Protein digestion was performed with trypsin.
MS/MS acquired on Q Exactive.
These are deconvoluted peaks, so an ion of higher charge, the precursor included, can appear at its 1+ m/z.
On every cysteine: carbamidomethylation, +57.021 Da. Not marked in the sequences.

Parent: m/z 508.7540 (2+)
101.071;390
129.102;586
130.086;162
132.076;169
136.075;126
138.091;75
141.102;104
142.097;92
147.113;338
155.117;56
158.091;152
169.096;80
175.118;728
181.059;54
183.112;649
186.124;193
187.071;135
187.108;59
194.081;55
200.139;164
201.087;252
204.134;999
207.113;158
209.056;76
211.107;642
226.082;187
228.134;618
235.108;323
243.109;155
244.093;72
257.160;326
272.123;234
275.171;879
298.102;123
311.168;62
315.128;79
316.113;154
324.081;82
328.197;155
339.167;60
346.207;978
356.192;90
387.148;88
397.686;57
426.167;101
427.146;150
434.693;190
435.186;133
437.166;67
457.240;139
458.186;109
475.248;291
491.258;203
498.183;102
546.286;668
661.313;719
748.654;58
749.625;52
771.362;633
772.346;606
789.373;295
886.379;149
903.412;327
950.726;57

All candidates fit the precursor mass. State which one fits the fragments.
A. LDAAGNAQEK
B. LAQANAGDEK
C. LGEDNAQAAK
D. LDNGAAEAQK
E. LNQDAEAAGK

It is E, LNQDAEAAGK. How many b and y ions match? 3 for A, 2 for B, 2 for C, 6 for D and 11 for E.

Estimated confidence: 99%
Peak annotations:
mz,ion
204.134,y2
346.207,y4
275.171,y3
661.313,y7
546.286,y6
211.107,b2-NH3
771.362,y8-H2O
228.134,b2
772.346,y8-NH3
129.102,y1-H2O
101.071,immonium Q
147.113,y1
903.412,y9
257.160,y3-H2O
789.373,y8
475.248,y5
201.087,internal-AE
272.123,internal-AEA
186.124,y2-H2O
200.139,a2
130.086,y1-NH3
243.109,internal-NQ
328.197,a3
316.113,internal-DAE
886.379,y9-NH3
457.240,y5-H2O
187.071,internal-DA
298.102,internal-DAE-H2O
356.192,b3
387.148,internal-DAEA
315.128,internal-QDA
244.093,internal-QD
339.167,b3-NH3
187.108,y2-NH3